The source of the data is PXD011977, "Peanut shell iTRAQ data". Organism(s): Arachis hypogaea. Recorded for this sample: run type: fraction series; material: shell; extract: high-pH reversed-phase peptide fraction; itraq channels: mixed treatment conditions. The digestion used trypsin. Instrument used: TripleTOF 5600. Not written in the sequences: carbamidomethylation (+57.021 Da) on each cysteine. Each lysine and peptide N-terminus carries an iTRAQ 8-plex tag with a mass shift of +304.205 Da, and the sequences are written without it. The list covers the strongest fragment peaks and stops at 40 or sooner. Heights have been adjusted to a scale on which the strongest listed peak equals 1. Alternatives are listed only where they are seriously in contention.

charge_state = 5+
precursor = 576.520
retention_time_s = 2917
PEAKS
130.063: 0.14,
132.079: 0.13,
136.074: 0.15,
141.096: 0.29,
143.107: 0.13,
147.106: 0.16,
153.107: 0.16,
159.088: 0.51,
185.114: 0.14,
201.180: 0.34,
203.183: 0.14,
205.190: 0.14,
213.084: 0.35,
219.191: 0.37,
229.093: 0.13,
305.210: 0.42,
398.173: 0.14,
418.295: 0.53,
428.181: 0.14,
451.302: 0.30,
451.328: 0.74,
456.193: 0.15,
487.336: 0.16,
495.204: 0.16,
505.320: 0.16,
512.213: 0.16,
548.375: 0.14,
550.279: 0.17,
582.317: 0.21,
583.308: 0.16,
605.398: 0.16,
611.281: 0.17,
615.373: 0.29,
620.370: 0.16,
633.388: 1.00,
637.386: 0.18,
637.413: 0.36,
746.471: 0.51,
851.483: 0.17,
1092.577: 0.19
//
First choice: LSQLPDANNVVIAFPDDGAWK
P(correct): 0.90
Molecular formula: C117[13C]14H204N32[15N]2O38
Calculated mass: 2877.5486 Da
Intensity explained: 37%
Backbone bonds with an ion: 6 of 20
From protein: ribose-phosphate diphosphokinase (Ahy_A07g031394, A0A444YEU5)
Location: 178-198
Stretches of unproven order: P5-F14, P15-A19, W20-K21
Matched peaks: 305.21 = tag ion, 418.30 = b1, 505.32 = b2, 605.40 = a3, 611.28 = PDANNV internal, 615.37 = b3-H2O, 620.37 = y2-NH3, 633.39 = b3, 637.39 = y2, 746.47 = b4, 1092.58 = y7